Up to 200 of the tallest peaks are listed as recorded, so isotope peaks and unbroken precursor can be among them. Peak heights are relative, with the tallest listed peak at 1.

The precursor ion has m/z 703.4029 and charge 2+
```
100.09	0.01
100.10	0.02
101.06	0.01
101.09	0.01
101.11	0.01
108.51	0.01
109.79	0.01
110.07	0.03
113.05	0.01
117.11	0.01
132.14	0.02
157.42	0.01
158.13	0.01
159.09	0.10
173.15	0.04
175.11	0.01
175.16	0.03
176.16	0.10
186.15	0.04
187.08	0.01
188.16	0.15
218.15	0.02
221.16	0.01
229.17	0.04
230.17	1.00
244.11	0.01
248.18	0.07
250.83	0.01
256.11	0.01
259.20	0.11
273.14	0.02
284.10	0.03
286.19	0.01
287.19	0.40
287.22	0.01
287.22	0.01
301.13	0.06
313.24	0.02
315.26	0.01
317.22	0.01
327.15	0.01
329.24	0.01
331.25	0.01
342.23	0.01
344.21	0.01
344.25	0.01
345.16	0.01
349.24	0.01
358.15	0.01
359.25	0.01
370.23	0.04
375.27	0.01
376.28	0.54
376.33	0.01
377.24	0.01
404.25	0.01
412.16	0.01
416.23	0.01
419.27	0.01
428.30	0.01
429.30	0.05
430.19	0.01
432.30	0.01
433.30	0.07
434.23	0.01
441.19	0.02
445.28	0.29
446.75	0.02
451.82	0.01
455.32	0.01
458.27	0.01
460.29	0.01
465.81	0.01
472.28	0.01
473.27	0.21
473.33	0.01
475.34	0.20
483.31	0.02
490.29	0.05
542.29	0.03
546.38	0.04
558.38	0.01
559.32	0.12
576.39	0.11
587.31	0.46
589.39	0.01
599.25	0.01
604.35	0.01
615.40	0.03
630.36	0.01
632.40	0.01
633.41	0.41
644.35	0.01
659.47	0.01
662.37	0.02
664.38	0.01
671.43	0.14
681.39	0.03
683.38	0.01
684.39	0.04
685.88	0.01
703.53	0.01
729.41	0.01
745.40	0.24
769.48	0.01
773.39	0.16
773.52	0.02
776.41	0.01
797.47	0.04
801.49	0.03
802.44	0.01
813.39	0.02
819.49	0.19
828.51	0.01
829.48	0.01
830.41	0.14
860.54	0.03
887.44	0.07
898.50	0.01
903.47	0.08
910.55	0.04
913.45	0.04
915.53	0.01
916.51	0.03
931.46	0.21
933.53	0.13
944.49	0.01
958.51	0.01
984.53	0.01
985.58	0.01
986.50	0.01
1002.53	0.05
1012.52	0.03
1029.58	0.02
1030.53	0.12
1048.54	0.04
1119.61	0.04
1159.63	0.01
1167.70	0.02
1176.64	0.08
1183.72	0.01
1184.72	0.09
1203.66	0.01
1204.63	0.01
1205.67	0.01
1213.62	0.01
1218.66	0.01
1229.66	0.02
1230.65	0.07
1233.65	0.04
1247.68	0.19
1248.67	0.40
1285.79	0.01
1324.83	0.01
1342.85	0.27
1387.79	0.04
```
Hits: {"(tmt)-GWNWGTVK(tmt)": "99%"}
PTMs: a TMT 6/10/11-plex tag on the N-terminus and a TMT 6/10/11-plex tag on K8
Theoretical neutral mass: 1404.7920 Da
Explained intensity: 63%
Cleavages seen: 7 of 7
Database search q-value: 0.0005
From protein: FACT complex subunit SSRP1 (SSRP1, Q08945)
Organism: Homo sapiens
Annotated peaks: [(230.17, "tag ion"), (376.28, "y1"), (587.31, "b3"), (633.41, "y4"), (287.19, "b1"), (445.28, "a2"), (745.40, "a4"), (931.46, "b6"), (473.27, "b2"), (475.34, "y2"), (819.49, "y5"), (773.39, "b4"), (830.41, "b5"), (933.53, "y6"), (559.32, "a3"), (1030.53, "b7"), (259.20, "a1"), (576.39, "y3"), (159.09, "immonium W"), (903.47, "a6"), (301.13, "int(WN)"), (1002.53, "a7"), (1119.61, "y7"), (913.45, "b6-H2O"), (1012.52, "b7-H2O"), (916.51, "y6-NH3"), (615.40, "y4-H2O"), (801.49, "y5-H2O"), (273.14, "int(WN-CO)"), (813.39, "b5-NH3"), (244.11, "int(WG)"), (915.53, "y6-H2O"), (345.16, "int(WGT)"), (558.38, "y3-H2O"), (359.25, "y1-NH3"), (358.15, "int(NWG)"), (327.15, "int(WGT-H2O)")]

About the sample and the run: Source organism: Homo sapiens. Sample details: material: secretome (cell culture supernatant). The proteins were cleaved with trypsin. The instrument was Q Exactive.